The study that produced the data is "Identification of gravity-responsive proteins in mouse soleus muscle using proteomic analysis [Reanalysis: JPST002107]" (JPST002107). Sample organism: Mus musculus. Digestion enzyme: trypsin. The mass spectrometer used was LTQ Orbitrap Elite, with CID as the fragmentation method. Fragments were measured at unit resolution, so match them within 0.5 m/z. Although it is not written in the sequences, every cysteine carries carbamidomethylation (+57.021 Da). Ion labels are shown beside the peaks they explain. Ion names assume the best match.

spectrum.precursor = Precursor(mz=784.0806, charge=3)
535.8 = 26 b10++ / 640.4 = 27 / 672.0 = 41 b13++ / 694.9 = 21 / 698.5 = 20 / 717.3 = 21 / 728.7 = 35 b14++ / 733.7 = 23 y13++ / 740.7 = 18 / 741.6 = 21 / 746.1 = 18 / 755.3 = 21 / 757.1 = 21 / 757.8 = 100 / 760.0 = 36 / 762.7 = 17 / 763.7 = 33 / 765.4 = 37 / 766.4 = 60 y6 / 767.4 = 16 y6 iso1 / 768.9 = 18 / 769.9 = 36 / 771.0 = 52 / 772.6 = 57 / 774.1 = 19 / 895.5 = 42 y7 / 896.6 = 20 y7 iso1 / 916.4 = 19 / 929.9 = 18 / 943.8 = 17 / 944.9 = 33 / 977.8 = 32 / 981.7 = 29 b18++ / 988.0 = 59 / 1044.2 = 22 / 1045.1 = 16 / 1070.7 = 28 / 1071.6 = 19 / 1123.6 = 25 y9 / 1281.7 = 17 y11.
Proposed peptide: IHFGTTGK[Carbamyl]LASADIETYLLEK (25%); or [Carbamyl]-IHFGTTGKLASADIETYLLEK (10%); or something else (65%)
Neutral mass: 2349.220 Da